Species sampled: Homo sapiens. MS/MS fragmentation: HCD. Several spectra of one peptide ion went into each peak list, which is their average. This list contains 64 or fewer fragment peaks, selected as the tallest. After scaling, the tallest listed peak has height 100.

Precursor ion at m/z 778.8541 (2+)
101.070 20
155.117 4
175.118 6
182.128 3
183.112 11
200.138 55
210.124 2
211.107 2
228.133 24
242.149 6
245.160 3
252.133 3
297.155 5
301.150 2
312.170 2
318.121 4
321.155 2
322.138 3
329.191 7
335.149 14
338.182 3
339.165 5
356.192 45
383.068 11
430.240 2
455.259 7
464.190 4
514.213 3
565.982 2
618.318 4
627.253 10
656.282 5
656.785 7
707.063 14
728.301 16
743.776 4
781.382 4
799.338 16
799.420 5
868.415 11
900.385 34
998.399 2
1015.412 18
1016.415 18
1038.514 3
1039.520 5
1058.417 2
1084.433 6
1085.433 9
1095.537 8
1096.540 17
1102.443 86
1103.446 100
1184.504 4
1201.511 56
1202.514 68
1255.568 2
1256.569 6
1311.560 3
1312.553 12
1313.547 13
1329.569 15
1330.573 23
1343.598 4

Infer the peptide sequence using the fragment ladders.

With m/z 778.8541 and charge 2+, the precursor has a neutral mass of 1555.694 Da.

y series from the C-terminal end, starting value H2O + H+ (19.018):
y1 175.118: +156.100 = R
y? 335.149: +160.031 = a mass that would fit C + G
y? 464.190: +129.041 = E
y? 627.253: +163.063 = Y
y? 728.301: +101.048 = T
y? 799.338: +71.037 = A
y? 900.385: +101.047 = T
y? 1015.412: +115.027 = D
y? 1102.443: +87.031 = S
y? 1201.511: +99.068 = V
y? 1329.569: +128.058 = Q
Intact peptide (MH+) less the final y ion: 227.13 = a mass that would fit A + R, or L/I + N, or Q + V

We read the b series from the N-terminus, starting from a proton (1.007):
b2 228.133: +227.126 = a mass that would fit A + R, or L/I + N, or Q + V
b3 356.192: +128.059 = Q
b4 455.259: +99.067 = V

That gives (227.126 Da)QVSDTATYE(160.031 Da)R; these steps do not settle the rest.

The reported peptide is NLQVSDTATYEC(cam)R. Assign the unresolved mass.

NL weighs 227.127, for the gap of 227.126.
C(cam) weighs 160.031, for the gap of 160.031.
The peptide's calculated mass is 1555.694 Da.

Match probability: 0.99
Peak annotations: 175.118 y1 +R, 335.149 y2 +C(cam), 464.190 y3 +E, 627.253 y4 +Y, 728.301 y5 +T, 799.338 y6 +A, 900.385 y7 +T, 1015.412 y8 +D, 1102.443 y9 +S, 1201.511 y10 +V, 1329.569 y11 +Q, 228.133 b2 +NL, 356.192 b3 +Q, 455.259 b4 +V, 318.121 y2-17, 1084.433 y9-18, 1311.560 y11-18, 1312.553 y11-17, 656.282 y11-18(2+), 210.124 b2-18, 211.107 b2-17, 338.182 b3-18, 339.165 b3-17, 200.138 a2, 242.149 int. LQ, 101.070 Imm-Q, 656.785 y11-18(2+) iso1, 1016.415 y8 iso1, 1103.446 y9 iso1, 1202.514 y10 iso1, 1313.547 y11-17 iso1, 1330.573 y11 iso1